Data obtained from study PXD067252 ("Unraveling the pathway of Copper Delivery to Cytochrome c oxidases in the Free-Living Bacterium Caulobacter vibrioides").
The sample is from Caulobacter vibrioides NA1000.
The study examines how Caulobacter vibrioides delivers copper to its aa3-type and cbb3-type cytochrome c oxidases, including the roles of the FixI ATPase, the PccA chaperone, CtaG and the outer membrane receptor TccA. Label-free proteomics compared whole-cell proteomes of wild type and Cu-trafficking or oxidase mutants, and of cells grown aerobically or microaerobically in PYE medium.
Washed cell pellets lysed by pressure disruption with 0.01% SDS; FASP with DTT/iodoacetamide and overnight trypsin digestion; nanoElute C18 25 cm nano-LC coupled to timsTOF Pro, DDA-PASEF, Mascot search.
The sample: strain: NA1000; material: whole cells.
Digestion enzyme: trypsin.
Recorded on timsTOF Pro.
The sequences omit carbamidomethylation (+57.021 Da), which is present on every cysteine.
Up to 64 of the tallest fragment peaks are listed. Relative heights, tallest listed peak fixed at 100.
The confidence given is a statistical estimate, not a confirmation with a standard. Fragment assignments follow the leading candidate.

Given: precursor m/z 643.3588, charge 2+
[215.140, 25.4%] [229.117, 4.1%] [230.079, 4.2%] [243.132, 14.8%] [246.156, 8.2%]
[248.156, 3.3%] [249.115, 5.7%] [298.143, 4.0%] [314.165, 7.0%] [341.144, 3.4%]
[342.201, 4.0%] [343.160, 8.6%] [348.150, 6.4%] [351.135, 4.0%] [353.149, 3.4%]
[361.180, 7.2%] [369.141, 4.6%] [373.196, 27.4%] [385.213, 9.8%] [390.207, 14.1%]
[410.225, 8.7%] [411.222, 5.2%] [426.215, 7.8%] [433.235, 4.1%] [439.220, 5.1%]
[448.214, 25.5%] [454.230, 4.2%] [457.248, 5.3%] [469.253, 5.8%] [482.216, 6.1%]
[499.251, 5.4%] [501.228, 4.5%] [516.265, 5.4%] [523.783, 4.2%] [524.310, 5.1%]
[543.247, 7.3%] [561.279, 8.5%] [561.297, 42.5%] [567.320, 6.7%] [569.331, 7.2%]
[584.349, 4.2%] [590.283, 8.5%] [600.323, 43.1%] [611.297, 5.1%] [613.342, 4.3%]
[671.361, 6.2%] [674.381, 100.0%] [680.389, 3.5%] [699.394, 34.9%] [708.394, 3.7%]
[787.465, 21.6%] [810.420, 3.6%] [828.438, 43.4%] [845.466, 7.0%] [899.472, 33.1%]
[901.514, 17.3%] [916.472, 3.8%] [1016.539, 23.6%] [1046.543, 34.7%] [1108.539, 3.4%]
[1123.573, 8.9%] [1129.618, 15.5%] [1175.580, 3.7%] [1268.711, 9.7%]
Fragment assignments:
246.156,y2 +AR
361.180,y3 +D
448.214,y4 +S
561.297,y5 +I
674.381,y6 +L
787.465,y7 +I
901.514,y8 +N
1016.539,y9 +D
1129.618,y10 +L
385.213,b4
499.251,b5 +N
708.394,b7-NH3
343.160,LDN internal
First choice: GVLDNILISDAR [confident]
Formula: C55H96N16O19 | Intensity explained: 37% | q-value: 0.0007 | Protein match: TonB-dependent outer membrane receptor ChvT (chvT, A0A0H3CCA6) | Location: 257-268 | Protein's organism: Caulobacter vibrioides | Neutral mass: 1284.703 Da | Termini: one end was not made by the enzyme | Stretches of unproven order: G1-V2, A11-R12